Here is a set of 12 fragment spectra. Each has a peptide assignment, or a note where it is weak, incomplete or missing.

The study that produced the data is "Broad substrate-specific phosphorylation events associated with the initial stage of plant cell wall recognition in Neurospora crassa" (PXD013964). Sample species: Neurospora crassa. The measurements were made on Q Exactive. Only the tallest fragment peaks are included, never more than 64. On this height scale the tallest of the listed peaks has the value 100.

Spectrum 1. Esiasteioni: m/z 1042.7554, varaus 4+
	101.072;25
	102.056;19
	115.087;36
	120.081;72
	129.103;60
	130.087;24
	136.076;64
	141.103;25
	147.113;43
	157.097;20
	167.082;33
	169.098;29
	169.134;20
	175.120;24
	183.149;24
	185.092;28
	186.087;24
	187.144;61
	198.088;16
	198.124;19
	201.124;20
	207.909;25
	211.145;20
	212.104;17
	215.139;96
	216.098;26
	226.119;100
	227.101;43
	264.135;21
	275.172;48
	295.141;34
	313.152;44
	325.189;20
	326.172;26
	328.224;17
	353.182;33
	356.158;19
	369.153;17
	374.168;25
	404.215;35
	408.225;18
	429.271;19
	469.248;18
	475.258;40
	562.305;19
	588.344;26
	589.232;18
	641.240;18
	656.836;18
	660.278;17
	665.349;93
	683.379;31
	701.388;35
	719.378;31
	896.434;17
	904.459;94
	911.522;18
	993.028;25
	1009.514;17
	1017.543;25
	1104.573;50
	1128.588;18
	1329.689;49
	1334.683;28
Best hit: no confident match
Observed mass: 4166.992 Da

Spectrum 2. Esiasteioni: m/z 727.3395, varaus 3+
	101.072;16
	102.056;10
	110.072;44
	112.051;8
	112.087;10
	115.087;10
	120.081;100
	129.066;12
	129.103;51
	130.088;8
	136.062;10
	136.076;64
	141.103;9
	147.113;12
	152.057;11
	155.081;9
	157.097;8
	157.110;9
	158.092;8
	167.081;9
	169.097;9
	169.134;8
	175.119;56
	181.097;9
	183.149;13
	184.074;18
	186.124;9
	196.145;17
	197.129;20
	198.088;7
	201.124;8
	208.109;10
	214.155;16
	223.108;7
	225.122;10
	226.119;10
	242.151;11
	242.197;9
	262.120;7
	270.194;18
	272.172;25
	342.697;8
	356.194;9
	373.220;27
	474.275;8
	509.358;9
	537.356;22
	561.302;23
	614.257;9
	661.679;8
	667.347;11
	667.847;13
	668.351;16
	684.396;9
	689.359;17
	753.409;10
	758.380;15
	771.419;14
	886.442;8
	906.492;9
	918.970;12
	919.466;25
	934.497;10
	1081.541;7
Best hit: not identified
Observed mass: 2178.997 Da

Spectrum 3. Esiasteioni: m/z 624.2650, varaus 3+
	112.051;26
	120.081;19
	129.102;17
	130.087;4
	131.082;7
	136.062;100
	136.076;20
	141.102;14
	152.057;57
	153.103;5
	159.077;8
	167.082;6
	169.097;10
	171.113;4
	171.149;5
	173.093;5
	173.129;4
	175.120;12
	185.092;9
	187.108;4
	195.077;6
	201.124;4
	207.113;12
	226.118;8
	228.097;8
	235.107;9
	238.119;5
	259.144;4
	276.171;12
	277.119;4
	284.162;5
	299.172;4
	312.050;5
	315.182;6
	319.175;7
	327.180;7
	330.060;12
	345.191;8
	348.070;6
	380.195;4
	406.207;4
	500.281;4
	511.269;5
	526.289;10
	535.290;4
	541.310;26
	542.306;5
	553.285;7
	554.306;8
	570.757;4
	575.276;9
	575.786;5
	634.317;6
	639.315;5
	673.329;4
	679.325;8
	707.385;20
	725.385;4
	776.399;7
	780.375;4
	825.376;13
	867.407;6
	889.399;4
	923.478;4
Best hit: no confident match
Observed mass: 1869.773 Da

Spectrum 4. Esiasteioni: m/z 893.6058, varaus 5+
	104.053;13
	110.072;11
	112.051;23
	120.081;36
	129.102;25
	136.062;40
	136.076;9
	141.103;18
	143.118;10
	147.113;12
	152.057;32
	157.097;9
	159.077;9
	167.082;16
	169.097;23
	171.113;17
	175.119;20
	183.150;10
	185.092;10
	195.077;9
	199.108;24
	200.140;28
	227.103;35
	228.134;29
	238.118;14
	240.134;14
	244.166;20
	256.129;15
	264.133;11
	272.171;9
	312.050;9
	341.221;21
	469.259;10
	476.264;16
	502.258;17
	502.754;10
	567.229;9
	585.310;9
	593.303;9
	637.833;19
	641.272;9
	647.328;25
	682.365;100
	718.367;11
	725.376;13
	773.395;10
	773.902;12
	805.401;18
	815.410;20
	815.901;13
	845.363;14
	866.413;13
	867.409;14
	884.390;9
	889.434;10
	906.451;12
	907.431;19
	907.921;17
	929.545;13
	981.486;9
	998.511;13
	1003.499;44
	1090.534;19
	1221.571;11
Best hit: no peptide assigned
Observed mass: 4462.993 Da

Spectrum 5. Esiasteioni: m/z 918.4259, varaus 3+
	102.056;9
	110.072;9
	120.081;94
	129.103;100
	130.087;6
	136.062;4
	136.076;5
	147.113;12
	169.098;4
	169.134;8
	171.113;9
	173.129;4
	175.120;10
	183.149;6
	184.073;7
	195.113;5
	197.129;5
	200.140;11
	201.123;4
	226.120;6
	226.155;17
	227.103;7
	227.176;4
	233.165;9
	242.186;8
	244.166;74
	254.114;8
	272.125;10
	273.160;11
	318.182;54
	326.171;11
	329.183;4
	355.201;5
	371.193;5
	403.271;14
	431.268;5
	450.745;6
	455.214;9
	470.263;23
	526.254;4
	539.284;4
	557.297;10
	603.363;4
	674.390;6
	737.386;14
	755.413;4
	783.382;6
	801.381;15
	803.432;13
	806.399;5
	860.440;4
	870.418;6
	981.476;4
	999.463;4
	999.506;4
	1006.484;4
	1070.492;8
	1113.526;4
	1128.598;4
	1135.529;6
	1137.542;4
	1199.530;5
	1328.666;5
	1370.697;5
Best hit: LGFIKDEPVEEAKEAES[Phospho]PM[Oxidation]SPEPK
Confidence in the match: very high, 99%
Formula: C117H186N27O45PS
Observed mass: 2752.256 Da
Stretches of unproven order: L1-G2, K5-D6, V9-E10, E11-A12, K13-S17, P18-M19, P21-E22
Fragment annotation:
imm(E) 102.056
imm(F) 120.081
y1-H2O 129.103
y1-NH3 130.087
y1 147.113
internal PV-CO 169.134
b2 171.113
internal PV 197.129
internal AK 200.140
y2-H2O 226.155
internal EP 227.103
internal IK 242.186
y2 244.166
b3 318.182
internal EPV 326.171
b6-NH3 2+ 329.183
y3-H2O 355.201
a4 403.271
b4 431.268
b8 2+ 450.745
internal EPVE 455.214
y4 470.263
internal PVEEA 526.254
y5-H2O 539.284
y5 557.297
b6 674.390
y7-CH4SO 737.386
y7 801.381
b7 803.432
y10-H3PO4 1070.492
b10 1128.598
y11-H3PO4 1199.530
b12 1328.666

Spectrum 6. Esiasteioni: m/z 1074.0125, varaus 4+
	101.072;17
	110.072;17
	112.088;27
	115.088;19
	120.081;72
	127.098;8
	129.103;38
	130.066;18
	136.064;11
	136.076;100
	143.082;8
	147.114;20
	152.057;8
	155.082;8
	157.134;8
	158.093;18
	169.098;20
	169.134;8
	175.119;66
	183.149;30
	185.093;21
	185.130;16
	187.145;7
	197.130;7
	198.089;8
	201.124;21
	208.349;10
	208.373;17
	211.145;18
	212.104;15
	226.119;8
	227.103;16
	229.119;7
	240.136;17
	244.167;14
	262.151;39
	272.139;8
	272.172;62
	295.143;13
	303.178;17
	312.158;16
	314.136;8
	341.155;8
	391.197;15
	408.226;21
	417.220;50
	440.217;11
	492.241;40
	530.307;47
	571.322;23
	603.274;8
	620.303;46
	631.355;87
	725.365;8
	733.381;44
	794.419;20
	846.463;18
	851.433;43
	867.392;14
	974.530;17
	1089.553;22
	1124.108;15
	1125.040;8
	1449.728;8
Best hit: unknown
Observed mass: 4292.021 Da

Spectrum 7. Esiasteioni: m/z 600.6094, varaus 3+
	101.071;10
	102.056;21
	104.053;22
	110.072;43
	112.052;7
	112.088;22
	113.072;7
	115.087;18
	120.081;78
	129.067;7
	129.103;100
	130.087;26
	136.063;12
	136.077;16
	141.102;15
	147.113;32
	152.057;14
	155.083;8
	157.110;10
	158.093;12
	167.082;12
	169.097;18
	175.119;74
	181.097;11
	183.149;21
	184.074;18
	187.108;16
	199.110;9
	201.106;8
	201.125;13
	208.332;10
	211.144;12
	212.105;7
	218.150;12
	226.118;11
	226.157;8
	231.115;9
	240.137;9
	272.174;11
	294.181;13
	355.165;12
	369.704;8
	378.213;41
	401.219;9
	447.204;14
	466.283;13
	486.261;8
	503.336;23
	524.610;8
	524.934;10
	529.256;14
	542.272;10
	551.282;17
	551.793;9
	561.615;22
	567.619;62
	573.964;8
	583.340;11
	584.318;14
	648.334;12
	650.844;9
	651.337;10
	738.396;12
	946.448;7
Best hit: none found
Observed mass: 1798.806 Da

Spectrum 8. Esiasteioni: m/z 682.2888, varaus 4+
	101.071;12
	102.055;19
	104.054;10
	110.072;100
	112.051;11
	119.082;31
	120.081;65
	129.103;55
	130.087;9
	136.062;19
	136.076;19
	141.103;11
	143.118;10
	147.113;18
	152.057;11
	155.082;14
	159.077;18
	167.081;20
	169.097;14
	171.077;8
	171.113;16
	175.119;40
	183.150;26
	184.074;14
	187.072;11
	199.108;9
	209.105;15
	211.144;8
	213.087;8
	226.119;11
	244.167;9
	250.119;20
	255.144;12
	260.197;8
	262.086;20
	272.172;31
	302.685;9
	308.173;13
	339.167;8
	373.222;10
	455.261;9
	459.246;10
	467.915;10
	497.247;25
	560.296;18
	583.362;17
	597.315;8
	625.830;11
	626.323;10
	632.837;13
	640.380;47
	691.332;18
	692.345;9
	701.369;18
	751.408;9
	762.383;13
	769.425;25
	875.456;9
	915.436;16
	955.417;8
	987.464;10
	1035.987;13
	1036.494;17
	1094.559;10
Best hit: unassigned
Observed mass: 2725.126 Da

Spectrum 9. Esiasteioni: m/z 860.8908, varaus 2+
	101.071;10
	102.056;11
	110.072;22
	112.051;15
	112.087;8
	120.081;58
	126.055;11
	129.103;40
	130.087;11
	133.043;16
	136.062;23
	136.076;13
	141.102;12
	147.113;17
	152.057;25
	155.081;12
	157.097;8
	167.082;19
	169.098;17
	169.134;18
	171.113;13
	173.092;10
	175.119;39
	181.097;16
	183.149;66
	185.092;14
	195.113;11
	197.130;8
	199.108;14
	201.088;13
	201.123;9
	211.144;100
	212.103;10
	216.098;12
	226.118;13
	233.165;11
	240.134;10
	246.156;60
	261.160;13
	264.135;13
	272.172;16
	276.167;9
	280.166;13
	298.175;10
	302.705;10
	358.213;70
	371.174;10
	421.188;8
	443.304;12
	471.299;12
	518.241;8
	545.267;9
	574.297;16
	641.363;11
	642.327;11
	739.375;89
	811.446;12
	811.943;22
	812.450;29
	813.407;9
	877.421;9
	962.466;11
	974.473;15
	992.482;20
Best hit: PLFLC[Carbamidomethyl]PSS[Phospho]PPPSDAR
Confidence in the match: moderate, 80%
Lower-ranked matches: PLFLC[Carbamidomethyl]PS[Phospho]SPPPSDAR [very low, 15%]
The doubt is over which residue is modified.
Observed mass: 1719.767 Da
Fragment annotation for the leading candidate:
imm(R-NH3) 112.087
imm(F) 120.081
imm(C(cam)) 133.043
internal PS-CO 157.097
internal PS-H2O 167.082
y1 175.119
a2 183.149
internal PS 185.092
internal PP 195.113
b2 211.144
internal LF-CO 233.165
y2 246.156
internal LF 261.160
b3 358.213
internal LC[Carbamidomethyl]P 371.174
internal FLC[Carbamidomethyl] 421.188
a4 443.304
b4 471.299
internal FLC[Carbamidomethyl]P 518.241
y5 545.267
y6 642.327
y7 739.375
y10-H3PO4 992.482

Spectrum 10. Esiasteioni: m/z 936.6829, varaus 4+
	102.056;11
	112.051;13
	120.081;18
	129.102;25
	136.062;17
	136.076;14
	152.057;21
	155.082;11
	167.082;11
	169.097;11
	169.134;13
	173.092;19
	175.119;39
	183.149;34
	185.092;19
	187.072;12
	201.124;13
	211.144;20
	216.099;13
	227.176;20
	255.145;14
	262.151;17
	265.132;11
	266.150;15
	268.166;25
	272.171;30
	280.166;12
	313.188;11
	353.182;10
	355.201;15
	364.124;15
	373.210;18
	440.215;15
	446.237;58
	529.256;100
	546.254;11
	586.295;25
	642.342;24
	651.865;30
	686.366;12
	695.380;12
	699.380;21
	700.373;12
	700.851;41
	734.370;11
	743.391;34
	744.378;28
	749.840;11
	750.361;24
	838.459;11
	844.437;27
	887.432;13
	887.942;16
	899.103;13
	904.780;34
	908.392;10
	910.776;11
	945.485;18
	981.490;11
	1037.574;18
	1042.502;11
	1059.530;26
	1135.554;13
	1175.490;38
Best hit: no reliable match
Observed mass: 3742.702 Da

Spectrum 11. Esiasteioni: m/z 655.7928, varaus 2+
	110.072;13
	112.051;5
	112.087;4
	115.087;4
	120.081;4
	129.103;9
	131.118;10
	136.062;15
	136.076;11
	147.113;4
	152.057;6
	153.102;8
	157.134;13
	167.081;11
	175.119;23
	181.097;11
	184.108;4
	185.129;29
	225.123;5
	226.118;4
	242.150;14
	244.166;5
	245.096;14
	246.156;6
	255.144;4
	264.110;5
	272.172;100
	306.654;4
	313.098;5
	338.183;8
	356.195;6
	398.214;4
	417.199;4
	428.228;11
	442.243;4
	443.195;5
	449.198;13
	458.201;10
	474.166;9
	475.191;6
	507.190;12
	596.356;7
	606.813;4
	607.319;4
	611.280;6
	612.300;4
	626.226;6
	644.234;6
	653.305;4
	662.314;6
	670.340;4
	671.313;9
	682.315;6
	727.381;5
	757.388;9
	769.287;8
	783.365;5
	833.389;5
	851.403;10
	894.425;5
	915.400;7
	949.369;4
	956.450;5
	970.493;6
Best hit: LAIPM[Oxidation]GGDST[Phospho]PR
Confidence in the match: moderate, 75%
Lower-ranked matches: LAIPM[Oxidation]GGDS[Phospho]TPR [very low, 25%]
The doubt is over which residue is modified.
Observed mass: 1309.571 Da
Fragment annotation for the leading candidate:
imm(R-NH3) 112.087
a2 157.134
y1 175.119
b2 185.129
y2-NH3 255.144
y2 272.172
y4-H3PO4 442.243
y9-H3PO4 2+ 458.201
internal PM[Oxidation]GGD 474.166
y9-CH4SO 2+ 475.191
y9 2+ 507.190
y7-H3PO4 671.313
y7 769.287
y9-H3PO4 915.400
y9-CH4SO 949.369

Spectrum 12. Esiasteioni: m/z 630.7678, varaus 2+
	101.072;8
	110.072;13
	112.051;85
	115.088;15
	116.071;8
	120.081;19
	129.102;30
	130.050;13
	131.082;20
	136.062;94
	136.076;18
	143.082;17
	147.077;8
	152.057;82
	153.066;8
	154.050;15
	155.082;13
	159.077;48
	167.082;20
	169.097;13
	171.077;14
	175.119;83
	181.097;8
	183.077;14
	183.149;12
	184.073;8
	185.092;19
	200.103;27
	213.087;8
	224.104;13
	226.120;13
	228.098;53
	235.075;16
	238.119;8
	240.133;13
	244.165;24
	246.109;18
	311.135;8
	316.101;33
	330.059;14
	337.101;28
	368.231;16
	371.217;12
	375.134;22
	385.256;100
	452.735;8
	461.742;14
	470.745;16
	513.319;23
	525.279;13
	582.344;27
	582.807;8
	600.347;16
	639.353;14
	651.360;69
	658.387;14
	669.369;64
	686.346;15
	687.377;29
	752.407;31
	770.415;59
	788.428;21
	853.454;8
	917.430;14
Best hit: TGSM[Oxidation]TS[Phospho]SQPLR
Confidence in the match: low, 60%
Lower-ranked matches: TGSM[Oxidation]TSS[Phospho]QPLR [very low, 15%]; TGSM[Oxidation]T[Phospho]SSQPLR [very low, 10%]; TGS[Phospho]M[Oxidation]TSSQPLR [very low, 5%]
The doubt is over which residue is modified.
Observed mass: 1259.521 Da
Fragment annotation for the leading candidate:
imm(Q) 101.072
a2 131.082
b2 159.077
y1 175.119
b3-H2O 228.098
b3 246.109
y3-NH3 368.231
b4-H2O 375.134
y3 385.256
y4 513.319
y5 600.347
y6-H3PO4 669.369
y7-H3PO4 770.415